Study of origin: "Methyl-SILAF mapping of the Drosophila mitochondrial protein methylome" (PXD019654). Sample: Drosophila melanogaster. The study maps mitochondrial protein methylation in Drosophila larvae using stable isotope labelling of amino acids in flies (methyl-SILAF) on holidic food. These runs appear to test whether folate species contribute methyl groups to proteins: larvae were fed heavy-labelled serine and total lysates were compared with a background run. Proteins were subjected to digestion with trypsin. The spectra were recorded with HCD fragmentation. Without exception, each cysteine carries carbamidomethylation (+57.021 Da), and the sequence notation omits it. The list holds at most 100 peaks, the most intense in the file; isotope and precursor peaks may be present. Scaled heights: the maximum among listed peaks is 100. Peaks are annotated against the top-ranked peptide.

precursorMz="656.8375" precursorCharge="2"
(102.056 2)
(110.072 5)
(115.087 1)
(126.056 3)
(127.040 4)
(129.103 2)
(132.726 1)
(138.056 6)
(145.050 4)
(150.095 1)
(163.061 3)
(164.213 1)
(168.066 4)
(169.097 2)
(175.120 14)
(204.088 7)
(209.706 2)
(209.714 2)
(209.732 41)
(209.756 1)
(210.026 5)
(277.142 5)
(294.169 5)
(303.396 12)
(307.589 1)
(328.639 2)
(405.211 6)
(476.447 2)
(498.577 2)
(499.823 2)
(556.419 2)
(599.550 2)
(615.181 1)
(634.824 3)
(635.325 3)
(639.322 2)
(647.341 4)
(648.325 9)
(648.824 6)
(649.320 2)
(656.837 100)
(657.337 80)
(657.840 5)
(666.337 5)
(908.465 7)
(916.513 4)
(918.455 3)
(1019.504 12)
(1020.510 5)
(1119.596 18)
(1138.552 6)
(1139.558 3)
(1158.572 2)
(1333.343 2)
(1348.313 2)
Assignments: 102.056 -> E immonium | 110.072 -> H immonium | 175.120 -> y1+ | 277.142 -> b2-NH3+ | 294.169 -> b2+ | 405.211 -> y3+ | 647.341 -> y5+ | 648.325 -> parent-NH3++ | 648.824 -> parent-NH3++ isotope | 649.320 -> parent-NH3++ 2nd isotope | 656.837 -> parent++ | 657.337 -> parent++ isotope | 657.840 -> parent++ 2nd isotope | 666.337 -> b6+ | 908.465 -> b8+ | 918.455 -> y8+ | 1019.504 -> y9+ | 1020.510 -> y9+ isotope | 1138.552 -> b10+ | 1139.558 -> b10+ isotope | 1158.572 -> y10-NH3+
Candidate: HRTAAEIETER, 99%
Calculated monoisotopic mass: 1311.6531 Da
Precursor mass error: +5.6 ppm
Backbone bonds with an ion: 5 of 10
Precursor neutral mass: 1311.660 Da
Residues the ladder does not order: H1-R2, A4-E6, I7-E8, T9-E10